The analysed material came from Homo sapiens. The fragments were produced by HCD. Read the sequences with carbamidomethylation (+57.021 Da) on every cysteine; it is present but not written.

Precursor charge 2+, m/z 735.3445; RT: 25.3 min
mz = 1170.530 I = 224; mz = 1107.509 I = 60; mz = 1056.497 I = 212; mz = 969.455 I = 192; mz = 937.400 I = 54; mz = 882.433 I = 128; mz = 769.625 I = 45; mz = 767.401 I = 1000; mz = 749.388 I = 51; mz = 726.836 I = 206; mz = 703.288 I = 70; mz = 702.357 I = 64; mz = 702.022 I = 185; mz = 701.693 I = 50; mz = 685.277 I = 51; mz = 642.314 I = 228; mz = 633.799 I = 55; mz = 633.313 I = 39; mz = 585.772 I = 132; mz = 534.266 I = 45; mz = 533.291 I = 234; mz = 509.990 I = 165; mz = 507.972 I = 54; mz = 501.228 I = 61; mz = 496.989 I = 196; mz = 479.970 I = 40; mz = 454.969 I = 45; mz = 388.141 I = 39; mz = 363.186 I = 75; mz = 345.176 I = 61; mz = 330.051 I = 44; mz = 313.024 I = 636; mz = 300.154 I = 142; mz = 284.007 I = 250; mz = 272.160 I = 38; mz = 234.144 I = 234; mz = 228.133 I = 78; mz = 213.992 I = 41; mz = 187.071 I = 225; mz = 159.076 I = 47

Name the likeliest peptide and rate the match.
  GELNSSDPHGIESK (confidence 99%)

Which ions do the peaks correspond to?
159.076	a2
187.071	b2
228.133	internal LN
234.144	y2
272.160	a3
300.154	b3
345.176	y3-H2O
363.186	y3
501.228	b5
533.291	y5
534.266	internal PHGIE
585.772	y11²⁺
633.313	y12-H2O²⁺
633.799	y12-NH3²⁺
642.314	y12²⁺
685.277	b7-H2O
703.288	b7
726.836	prec-NH3²⁺
749.388	y7-H2O
767.401	y7
882.433	y8
937.400	b9
969.455	y9
1056.497	y10
1107.509	b11
1170.530	y11